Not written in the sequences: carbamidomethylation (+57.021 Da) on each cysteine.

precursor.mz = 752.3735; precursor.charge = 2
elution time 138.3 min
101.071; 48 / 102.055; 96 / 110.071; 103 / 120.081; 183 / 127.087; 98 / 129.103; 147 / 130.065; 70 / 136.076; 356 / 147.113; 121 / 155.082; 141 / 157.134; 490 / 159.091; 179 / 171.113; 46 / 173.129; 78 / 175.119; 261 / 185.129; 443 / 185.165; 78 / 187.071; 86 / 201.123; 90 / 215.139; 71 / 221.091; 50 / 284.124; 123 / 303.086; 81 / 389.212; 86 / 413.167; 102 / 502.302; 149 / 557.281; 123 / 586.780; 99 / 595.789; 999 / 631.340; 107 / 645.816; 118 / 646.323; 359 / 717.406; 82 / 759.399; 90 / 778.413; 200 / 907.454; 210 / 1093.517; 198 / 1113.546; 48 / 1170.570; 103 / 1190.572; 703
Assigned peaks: {"102.055": "immonium E", "120.081": "immonium F", "127.087": "int(PG-CO)", "155.082": "int(PG)", "157.134": "a2", "175.119": "y1", "185.129": "b2", "187.071": "int(GE)", "284.124": "int(EPG)", "389.212": "y3", "413.167": "int(EPGE)", "502.302": "y4", "586.780": "y10-H2O^2+", "595.789": "y10^2+", "631.340": "y5", "778.413": "y6", "907.454": "y7", "1093.517": "y9", "1190.572": "y10"}
Assignment: ALEPGEEFEIVDR - 99%
Formula: C66H102N16O24 | Calculated monoisotopic mass: 1502.7253 Da | Backbone bonds with an ion: 9 of 12 | Species: Homo sapiens | Residues whose order the peaks leave open: A1-L2, G5-E6, V11-D12

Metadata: Source organism: Homo sapiens. These are HCD spectra.